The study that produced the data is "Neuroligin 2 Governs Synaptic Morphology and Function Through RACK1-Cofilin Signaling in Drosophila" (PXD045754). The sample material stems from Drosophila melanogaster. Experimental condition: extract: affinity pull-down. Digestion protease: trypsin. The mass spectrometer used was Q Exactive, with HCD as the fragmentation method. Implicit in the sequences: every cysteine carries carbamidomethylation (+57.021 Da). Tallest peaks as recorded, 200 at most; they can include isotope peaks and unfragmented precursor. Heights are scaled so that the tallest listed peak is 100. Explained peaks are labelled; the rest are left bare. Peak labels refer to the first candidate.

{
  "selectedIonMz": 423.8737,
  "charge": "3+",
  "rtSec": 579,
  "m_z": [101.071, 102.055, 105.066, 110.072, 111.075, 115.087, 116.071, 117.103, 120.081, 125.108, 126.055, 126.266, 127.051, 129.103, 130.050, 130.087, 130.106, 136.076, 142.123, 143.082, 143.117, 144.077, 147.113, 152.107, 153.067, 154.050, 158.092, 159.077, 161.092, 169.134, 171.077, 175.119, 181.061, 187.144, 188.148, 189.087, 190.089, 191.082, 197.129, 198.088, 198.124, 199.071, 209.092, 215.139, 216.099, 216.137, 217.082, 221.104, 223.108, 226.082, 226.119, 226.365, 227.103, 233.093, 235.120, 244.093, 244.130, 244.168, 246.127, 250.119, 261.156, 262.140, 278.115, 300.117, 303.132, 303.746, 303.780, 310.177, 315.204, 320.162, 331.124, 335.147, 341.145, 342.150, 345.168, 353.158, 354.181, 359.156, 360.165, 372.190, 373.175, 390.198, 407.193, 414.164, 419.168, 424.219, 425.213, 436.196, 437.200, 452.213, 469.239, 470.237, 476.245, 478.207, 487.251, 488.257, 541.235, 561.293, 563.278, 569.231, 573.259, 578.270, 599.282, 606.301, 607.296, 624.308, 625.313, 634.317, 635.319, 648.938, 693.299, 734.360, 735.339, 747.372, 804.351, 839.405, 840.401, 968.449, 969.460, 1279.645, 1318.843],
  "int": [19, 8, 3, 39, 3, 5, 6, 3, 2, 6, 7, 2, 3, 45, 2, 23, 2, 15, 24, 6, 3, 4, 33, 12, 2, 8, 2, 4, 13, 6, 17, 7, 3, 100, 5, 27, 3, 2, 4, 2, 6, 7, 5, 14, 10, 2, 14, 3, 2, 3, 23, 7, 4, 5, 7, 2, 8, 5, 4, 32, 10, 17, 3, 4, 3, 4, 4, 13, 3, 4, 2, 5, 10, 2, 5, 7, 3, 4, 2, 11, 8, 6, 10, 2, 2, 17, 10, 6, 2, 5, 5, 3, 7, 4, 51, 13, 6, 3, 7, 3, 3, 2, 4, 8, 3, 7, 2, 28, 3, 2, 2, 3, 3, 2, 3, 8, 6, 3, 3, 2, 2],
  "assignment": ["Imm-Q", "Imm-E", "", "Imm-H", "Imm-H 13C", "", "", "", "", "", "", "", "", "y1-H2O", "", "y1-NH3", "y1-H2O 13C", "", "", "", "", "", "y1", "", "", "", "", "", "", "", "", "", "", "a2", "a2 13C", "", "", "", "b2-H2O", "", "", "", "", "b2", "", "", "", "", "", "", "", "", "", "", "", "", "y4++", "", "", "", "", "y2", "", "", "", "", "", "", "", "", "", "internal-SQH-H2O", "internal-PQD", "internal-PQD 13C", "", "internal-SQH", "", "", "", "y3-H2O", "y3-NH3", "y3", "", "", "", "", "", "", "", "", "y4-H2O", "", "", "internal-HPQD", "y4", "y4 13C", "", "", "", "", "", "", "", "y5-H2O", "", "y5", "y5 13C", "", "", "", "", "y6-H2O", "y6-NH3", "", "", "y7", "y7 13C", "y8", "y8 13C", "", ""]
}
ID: LTSESQHPQDK (99%)
Mass error: -0.3 ppm
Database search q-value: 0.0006
Protein match: Apolipophorins (apolpp, Q9V496)
Taxon: Drosophila melanogaster
Stretches of unproven order: L1-T2, S5-Q6